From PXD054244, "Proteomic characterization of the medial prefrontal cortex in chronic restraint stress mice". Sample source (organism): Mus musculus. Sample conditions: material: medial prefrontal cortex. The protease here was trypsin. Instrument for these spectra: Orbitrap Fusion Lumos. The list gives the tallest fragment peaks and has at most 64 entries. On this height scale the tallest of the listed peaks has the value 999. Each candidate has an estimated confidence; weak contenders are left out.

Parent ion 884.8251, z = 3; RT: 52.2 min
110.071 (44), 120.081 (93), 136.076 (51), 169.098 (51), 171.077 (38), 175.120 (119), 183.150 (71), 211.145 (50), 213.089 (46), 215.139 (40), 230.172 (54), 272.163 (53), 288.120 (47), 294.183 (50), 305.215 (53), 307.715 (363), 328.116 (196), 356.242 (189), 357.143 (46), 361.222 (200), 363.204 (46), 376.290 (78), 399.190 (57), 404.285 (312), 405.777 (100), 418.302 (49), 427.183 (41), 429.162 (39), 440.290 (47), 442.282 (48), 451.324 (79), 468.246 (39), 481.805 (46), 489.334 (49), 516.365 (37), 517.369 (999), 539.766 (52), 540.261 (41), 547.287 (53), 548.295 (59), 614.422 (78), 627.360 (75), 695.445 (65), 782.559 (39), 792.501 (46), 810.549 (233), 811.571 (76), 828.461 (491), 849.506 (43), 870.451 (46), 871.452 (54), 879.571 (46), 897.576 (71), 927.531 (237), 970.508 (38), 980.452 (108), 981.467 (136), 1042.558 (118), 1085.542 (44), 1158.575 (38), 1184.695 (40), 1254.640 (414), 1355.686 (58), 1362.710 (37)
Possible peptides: {"(tmtpro)-VLPPVSTEGLTPDDVPALADSVR": "secure, 99%"}
PTMs: a TMTpro tag on the N-terminus
Elemental formula: C111[13C]7H195N27[15N]2O39
Theoretical neutral mass: 2651.4343 Da
Explained intensity: 64%
Organism: Mus musculus
Observed mass: 2651.453 Da
Stretches of unproven order: P4-V5, T7-G9, P12-D13, P16-L18, A19-D20, S21-V22
Fragment assignments: {"internal-PA": 169.098, "y1": 175.120, "internal-LP-CO": 183.150, "internal-LP": 211.145, "internal-PD": 213.089, "internal-LT": 215.139, "internal-GLT": 272.163, "internal-TEG": 288.120, "internal-PPV": 294.183, "tag ion": 305.215, "internal-PDD": 328.116, "y3": 361.222, "a1": 376.290, "b1": 404.285, "internal-PDDV": 427.183, "internal-TPDD": 429.162, "internal-PALAD": 468.246, "b2": 517.369, "y5": 547.287, "b3": 614.422, "b5": 810.549, "y8": 828.461, "b6-H2O": 879.571, "b6": 897.576, "y9": 927.531, "y10": 1042.558, "b9": 1184.695, "y12": 1254.640, "y13": 1355.686}